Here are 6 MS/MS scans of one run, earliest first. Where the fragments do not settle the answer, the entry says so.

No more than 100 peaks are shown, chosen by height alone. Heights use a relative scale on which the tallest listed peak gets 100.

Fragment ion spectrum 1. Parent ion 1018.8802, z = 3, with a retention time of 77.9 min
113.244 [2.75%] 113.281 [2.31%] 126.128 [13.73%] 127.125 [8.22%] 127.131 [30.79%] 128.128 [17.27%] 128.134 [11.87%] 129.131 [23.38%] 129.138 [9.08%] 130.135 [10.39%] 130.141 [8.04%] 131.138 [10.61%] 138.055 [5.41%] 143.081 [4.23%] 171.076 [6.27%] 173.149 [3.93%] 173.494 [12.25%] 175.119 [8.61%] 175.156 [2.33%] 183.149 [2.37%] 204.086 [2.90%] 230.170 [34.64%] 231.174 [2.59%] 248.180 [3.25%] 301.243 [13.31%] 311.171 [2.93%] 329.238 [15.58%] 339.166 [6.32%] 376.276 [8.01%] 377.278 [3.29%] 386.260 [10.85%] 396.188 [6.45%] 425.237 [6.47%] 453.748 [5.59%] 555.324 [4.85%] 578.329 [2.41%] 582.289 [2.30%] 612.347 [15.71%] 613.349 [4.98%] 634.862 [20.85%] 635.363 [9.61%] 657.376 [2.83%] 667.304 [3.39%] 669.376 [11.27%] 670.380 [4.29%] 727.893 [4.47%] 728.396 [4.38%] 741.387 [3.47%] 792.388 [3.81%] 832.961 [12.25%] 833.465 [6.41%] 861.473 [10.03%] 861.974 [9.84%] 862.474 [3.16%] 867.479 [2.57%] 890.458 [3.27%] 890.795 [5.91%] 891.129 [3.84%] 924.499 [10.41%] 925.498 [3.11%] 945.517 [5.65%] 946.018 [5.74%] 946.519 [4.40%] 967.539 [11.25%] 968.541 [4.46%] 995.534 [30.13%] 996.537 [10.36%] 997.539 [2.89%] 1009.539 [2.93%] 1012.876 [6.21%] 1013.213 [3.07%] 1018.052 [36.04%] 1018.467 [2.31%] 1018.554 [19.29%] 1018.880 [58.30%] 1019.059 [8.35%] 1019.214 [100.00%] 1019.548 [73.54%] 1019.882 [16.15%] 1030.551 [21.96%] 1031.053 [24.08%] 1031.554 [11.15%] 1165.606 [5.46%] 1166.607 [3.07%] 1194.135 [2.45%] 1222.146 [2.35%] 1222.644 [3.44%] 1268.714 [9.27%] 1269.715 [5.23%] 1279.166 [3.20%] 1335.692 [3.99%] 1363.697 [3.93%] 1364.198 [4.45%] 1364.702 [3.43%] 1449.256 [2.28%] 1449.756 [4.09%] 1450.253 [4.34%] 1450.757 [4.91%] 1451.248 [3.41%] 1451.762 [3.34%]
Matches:
1. (tmt)-VGP(ox)P(ox)GPTGAP(ox)GPAGPLGEP(ox)GK(tmt)EGPP(ox)GLR (confidence 75%)
Fragment annotation: 175.12 y1 | 555.32 y5 | 741.39 y7 | 1268.71 y10 | 634.86 y10^2+ | 727.89 y12^2+ | 832.96 y14^2+ | 861.47 y15^2+ | 945.52 y17^2+ | 1030.55 y19^2+ | 890.46 y26^3+ | 1363.70 y27^2+ | 329.24 b1 | 386.26 b2 | 669.38 b5 | 867.48 b7 | 924.50 b8 | 995.53 b9 | 1165.61 b11 | 1222.15 b22^2+ | 301.24 a1 | 967.54 a9 | 1012.88 precursor-H2O^3+ | 1018.88 precursor^3+ | 143.08 int GP(ox)-CO | 171.08 int GP(ox) | 339.17 int AP(ox)GP | 396.19 int P(ox)GPAG | 657.38 int EP(ox)GK(tmt) | 230.17 tag ion | 126.13 reporter | 127.13 reporter | 127.13 reporter | 128.13 reporter | 128.13 reporter | 129.13 reporter | 129.14 reporter | 130.14 reporter | 130.14 reporter | 131.14 reporter | 231.17 tag ion 13C | 635.36 y10^2+ 13C | 670.38 b5 13C | 728.40 y12^2+ 13C | 833.47 y14^2+ 13C | 861.97 y15^2+ 13C | 862.47 y15^2+ 13C2 | 890.80 y26^3+ 13C | 891.13 y26^3+ 13C2 | 925.50 b8 13C | 946.02 y17^2+ 13C | 946.52 y17^2+ 13C2 | 968.54 a9 13C | 996.54 b9 13C | 997.54 b9 13C2 | 1013.21 precursor-H2O^3+ 13C | 1019.21 precursor^3+ 13C | 1019.55 precursor^3+ 13C2 | 1019.88 precursor^3+ 13C3 | 1031.05 y19^2+ 13C | 1031.55 y19^2+ 13C2 | 1166.61 b11 13C | 1222.64 b22^2+ 13C | 1269.72 y10 13C | 1364.20 y27^2+ 13C | 1364.70 y27^2+ 13C2

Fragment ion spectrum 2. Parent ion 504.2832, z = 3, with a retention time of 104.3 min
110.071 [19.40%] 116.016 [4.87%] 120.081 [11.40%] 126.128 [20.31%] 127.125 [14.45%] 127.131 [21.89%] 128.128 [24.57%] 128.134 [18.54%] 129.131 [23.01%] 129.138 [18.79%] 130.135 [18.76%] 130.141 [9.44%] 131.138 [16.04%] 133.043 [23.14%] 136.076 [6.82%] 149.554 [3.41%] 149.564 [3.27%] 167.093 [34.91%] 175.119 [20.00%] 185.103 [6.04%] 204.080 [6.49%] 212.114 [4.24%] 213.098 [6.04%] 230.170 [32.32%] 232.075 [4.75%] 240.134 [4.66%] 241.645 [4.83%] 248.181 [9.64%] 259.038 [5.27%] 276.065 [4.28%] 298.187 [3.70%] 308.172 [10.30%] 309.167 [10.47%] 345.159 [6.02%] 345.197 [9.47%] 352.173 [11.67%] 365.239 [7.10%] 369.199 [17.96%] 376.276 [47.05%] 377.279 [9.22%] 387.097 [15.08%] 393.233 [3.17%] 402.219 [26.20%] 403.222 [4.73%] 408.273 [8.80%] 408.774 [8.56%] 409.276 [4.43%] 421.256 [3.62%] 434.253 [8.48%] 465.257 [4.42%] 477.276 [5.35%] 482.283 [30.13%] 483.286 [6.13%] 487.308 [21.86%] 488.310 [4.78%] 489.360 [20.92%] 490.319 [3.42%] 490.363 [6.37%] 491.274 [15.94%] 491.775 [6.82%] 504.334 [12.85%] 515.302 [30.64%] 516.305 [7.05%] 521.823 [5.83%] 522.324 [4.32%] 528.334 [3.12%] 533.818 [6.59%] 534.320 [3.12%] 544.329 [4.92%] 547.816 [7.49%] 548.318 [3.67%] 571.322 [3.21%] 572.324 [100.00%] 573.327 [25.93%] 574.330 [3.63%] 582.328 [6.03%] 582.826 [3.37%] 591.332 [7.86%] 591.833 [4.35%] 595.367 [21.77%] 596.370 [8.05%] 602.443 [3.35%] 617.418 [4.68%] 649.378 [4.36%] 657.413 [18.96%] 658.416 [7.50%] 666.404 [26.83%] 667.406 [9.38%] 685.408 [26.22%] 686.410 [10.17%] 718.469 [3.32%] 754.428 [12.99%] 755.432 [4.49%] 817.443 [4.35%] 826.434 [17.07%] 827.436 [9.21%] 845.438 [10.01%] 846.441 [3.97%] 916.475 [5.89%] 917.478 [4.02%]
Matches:
1. (tmt)-DGLGLC(cam)ALIH(cam)R (confidence 90%)
Fragment annotation: 175.12 y1 | 369.20 y2 | 185.10 y2^2+ | 482.28 y3 | 241.65 y3^2+ | 595.37 y4 | 298.19 y4^2+ | 666.40 y5 | 826.43 y6 | 345.20 b1 | 402.22 b2 | 515.30 b3 | 572.32 b4 | 685.41 b5 | 845.44 b6 | 916.48 b7 | 352.17 y2-NH3 | 465.26 y3-NH3 | 649.38 y5-NH3 | 487.31 a3 | 544.33 a4 | 657.41 a5 | 817.44 a6 | 204.08 int C(cam)A-CO | 232.08 int C(cam)A | 308.17 int IH(cam) | 345.16 int LC(cam)A | 421.26 int LIH(cam) | 110.07 Imm-H | 133.04 Imm-C(cam) | 230.17 tag ion | 126.13 reporter | 127.13 reporter | 127.13 reporter | 128.13 reporter | 128.13 reporter | 129.13 reporter | 129.14 reporter | 130.14 reporter | 130.14 reporter | 131.14 reporter | 403.22 b2 13C | 483.29 y3 13C | 488.31 a3 13C | 516.31 b3 13C | 573.33 b4 13C | 574.33 b4 13C2 | 596.37 y4 13C | 658.42 a5 13C | 667.41 y5 13C | 686.41 b5 13C | 827.44 y6 13C | 846.44 b6 13C | 917.48 b7 13C

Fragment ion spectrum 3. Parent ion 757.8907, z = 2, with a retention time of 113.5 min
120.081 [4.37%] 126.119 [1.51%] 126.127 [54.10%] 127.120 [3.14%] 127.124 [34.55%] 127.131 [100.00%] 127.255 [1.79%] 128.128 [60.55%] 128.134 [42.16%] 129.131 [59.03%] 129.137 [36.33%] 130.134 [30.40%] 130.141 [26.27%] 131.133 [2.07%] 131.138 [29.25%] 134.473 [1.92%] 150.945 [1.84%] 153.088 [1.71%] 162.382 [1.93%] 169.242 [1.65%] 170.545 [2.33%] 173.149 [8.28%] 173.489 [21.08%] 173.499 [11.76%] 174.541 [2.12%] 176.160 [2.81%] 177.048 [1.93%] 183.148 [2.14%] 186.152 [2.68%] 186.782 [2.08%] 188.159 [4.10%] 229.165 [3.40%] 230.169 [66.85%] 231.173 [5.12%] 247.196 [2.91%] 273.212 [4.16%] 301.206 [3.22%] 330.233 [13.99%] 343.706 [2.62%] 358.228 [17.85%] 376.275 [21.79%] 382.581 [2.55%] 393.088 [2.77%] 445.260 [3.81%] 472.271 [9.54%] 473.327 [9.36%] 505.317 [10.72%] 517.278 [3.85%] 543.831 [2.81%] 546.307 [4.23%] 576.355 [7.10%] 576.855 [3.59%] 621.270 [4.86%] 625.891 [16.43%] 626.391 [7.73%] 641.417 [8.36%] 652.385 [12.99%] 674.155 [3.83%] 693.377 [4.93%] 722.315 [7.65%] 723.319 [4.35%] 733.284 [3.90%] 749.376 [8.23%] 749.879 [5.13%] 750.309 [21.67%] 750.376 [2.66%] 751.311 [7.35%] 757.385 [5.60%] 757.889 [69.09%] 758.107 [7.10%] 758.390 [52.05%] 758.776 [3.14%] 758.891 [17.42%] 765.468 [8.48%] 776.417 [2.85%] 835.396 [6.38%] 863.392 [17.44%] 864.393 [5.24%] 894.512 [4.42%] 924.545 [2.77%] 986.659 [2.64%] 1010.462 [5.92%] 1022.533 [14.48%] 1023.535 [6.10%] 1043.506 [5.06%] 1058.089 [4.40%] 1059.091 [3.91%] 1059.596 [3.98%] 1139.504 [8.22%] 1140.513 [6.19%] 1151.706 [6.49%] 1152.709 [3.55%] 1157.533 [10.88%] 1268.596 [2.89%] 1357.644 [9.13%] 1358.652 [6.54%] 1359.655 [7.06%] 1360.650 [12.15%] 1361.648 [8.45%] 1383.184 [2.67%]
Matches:
1. (tmt)-ASED(cam)SSFEK(tmt) (confidence 40%)
Fragment annotation: 376.28 y1 | 505.32 y2 | 652.39 y3 | 301.21 b1 | 517.28 b3 | 863.39 b6 | 1010.46 b7 | 1139.50 b8 | 273.21 a1 | 835.40 a6 | 749.38 precursor-NH3^2+ | 757.89 precursor^2+ | 120.08 Imm-F | 230.17 tag ion | 126.12 reporter | 126.13 reporter | 127.12 reporter | 127.12 reporter | 127.13 reporter | 128.13 reporter | 128.13 reporter | 129.13 reporter | 129.14 reporter | 130.13 reporter | 130.14 reporter | 131.13 reporter | 131.14 reporter | 231.17 tag ion 13C | 749.88 precursor-NH3^2+ 13C | 750.38 precursor-NH3^2+ 13C2 | 758.39 precursor^2+ 13C | 758.89 precursor^2+ 13C2 | 864.39 b6 13C | 1140.51 b8 13C

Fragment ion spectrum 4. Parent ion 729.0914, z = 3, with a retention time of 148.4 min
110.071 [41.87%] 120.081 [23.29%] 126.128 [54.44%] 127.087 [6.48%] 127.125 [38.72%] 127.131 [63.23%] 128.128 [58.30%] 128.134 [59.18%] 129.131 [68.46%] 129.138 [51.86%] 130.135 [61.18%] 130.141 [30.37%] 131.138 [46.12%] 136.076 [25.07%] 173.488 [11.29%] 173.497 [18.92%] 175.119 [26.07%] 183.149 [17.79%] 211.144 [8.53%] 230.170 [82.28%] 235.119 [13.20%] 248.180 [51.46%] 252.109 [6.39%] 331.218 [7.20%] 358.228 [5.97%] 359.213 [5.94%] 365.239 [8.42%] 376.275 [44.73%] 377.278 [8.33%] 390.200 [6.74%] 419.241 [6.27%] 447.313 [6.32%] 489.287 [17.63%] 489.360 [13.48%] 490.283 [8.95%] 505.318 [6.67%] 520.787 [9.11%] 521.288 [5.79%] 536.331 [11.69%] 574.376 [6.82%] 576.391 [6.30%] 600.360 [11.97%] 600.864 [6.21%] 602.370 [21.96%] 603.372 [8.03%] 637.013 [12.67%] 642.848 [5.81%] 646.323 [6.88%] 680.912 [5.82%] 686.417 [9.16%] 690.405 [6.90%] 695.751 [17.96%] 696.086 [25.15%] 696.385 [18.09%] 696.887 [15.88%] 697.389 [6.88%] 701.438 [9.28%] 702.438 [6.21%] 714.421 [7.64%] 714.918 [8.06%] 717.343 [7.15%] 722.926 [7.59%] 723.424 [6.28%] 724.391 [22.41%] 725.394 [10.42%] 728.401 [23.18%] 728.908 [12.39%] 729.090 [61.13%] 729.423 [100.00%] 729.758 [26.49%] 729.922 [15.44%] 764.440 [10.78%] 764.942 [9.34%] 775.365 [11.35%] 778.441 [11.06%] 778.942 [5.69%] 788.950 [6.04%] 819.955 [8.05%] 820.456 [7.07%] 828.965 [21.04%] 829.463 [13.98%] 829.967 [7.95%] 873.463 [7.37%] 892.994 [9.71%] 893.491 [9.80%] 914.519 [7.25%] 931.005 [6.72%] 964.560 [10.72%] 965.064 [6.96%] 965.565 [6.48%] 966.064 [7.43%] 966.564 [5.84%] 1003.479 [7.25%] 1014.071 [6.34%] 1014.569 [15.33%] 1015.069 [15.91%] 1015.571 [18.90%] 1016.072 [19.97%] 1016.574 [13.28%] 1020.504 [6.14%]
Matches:
1. (tmt)-QNK(tmt)LEQVEK(succ)ELLR (confidence 35%)
Fragment annotation: 175.12 y1 | 914.52 y12^2+ | 358.23 b1 | 536.33 b5^2+ | 600.36 b6^2+ | 714.42 b8^2+ | 892.99 b10^2+ | 819.96 b9-NH3^2+ | 729.09 precursor^3+ | 230.17 tag ion | 126.13 reporter | 127.13 reporter | 127.13 reporter | 128.13 reporter | 128.13 reporter | 129.13 reporter | 129.14 reporter | 130.14 reporter | 130.14 reporter | 131.14 reporter | 600.86 b6^2+ 13C | 714.92 b8^2+ 13C | 729.42 precursor^3+ 13C | 729.76 precursor^3+ 13C2 | 820.46 b9-NH3^2+ 13C | 893.49 b10^2+ 13C

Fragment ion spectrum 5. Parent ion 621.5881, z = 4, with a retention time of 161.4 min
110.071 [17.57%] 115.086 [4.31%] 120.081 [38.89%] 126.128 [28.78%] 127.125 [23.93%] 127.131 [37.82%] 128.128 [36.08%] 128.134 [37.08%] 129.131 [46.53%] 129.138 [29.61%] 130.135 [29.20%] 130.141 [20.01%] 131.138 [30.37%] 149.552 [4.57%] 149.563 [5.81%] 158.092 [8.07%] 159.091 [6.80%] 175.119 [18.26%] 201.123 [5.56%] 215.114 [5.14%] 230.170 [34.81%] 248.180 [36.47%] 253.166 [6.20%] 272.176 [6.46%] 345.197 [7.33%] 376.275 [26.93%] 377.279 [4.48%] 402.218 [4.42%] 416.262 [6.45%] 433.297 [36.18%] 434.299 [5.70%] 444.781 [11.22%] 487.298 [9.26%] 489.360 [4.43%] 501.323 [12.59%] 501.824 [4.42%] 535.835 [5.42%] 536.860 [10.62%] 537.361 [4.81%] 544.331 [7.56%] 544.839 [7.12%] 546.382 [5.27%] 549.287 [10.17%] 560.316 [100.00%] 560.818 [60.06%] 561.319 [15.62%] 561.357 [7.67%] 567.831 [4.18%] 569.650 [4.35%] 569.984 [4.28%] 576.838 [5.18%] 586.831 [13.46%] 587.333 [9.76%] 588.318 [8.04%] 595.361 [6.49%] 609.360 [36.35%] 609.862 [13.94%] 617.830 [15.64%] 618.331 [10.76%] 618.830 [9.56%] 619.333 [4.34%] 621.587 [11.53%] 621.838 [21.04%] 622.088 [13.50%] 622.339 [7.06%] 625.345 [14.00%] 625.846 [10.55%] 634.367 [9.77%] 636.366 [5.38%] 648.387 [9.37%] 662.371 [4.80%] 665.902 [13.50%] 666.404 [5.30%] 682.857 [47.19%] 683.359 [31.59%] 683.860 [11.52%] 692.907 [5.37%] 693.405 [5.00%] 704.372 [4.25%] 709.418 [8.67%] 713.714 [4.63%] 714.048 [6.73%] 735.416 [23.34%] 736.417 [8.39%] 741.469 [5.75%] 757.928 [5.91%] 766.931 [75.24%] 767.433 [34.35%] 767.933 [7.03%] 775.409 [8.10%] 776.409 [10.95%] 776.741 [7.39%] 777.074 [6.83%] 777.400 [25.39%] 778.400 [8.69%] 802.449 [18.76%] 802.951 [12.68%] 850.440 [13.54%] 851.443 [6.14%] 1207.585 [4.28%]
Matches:
1. (tmt)-DGFIDK(tmt)N(deam)DLRDTFAALGR (confidence 99%)
Fragment annotation: 175.12 y1 | 416.26 y4 | 487.30 y5 | 634.37 y6 | 735.42 y7 | 850.44 y8 | 560.32 y10^2+ | 617.83 y11^2+ | 569.65 y13^3+ | 345.20 b1 | 402.22 b2 | 549.29 b3 | 662.37 b4 | 777.40 b5 | 567.83 b6^2+ | 625.35 b7^2+ | 682.86 b8^2+ | 713.71 b15^3+ | 158.09 y1-NH3 | 215.11 y2-NH3 | 621.59 precursor^4+ | 588.32 int DK(tmt)N(deam) | 120.08 Imm-F | 230.17 tag ion | 126.13 reporter | 127.13 reporter | 127.13 reporter | 128.13 reporter | 128.13 reporter | 129.13 reporter | 129.14 reporter | 130.14 reporter | 130.14 reporter | 131.14 reporter | 560.82 y10^2+ 13C | 561.32 y10^2+ 13C2 | 569.98 y13^3+ 13C | 618.33 y11^2+ 13C | 618.83 y11^2+ 13C2 | 619.33 y11^2+ 13C3 | 621.84 precursor^4+ 13C | 622.09 precursor^4+ 13C2 | 622.34 precursor^4+ 13C3 | 625.85 b7^2+ 13C | 683.36 b8^2+ 13C | 683.86 b8^2+ 13C2 | 714.05 b15^3+ 13C | 736.42 y7 13C | 778.40 b5 13C | 851.44 y8 13C

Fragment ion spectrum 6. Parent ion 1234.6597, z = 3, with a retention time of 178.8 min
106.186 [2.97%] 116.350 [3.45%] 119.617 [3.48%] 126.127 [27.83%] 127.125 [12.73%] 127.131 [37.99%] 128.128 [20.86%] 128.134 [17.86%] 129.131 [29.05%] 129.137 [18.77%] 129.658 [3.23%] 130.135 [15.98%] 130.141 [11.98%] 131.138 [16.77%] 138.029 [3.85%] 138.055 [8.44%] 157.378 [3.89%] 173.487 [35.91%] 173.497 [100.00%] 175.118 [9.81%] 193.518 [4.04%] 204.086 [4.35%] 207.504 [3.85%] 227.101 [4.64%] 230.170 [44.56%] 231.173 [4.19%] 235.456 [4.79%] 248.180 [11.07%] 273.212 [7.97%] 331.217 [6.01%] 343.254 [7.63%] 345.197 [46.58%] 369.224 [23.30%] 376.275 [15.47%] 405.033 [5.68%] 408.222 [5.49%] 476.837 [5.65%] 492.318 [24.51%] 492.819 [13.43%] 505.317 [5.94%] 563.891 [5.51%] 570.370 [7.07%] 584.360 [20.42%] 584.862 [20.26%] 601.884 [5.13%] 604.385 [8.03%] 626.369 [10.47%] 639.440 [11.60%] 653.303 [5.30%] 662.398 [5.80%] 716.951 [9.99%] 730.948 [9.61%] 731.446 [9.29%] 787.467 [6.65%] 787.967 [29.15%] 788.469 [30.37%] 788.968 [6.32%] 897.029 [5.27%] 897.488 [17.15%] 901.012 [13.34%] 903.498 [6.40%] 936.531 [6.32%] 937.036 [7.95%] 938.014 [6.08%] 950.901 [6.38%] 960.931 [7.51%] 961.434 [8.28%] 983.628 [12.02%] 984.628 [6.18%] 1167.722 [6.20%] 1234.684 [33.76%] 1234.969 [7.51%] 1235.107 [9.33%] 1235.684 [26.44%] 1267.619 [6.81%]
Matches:
1. (tmt)-DPIAK(tmt)PSPPVNPEAIDTTSNSVDLTWQPPR selected as M+1 (confidence 90%)
Fragment annotation: 175.12 y1 | 369.22 y3 | 897.49 y7 | 1267.62 y23^2+ | 345.20 b1 | 626.37 b4 | 983.63 b5 | 492.32 b5^2+ | 1167.72 b7 | 584.36 b7^2+ | 730.95 b10^2+ | 787.97 b11^2+ | 901.01 b13^2+ | 936.53 b14^2+ | 408.22 int PPVN | 639.44 int PIAK(tmt) | 230.17 tag ion | 126.13 reporter | 127.13 reporter | 127.13 reporter | 128.13 reporter | 128.13 reporter | 129.13 reporter | 129.14 reporter | 130.14 reporter | 130.14 reporter | 131.14 reporter | 231.17 tag ion 13C | 492.82 b5^2+ 13C | 584.86 b7^2+ 13C | 731.45 b10^2+ 13C | 788.47 b11^2+ 13C | 788.97 b11^2+ 13C2 | 937.04 b14^2+ 13C | 984.63 b5 13C

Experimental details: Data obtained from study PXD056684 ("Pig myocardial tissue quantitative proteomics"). Sample: Sus scrofa domesticus. Sample details: strain: Large White; material: myocardial tissue. Digested with trypsin. Precursors were fragmented using HCD; instrument: Orbitrap Fusion.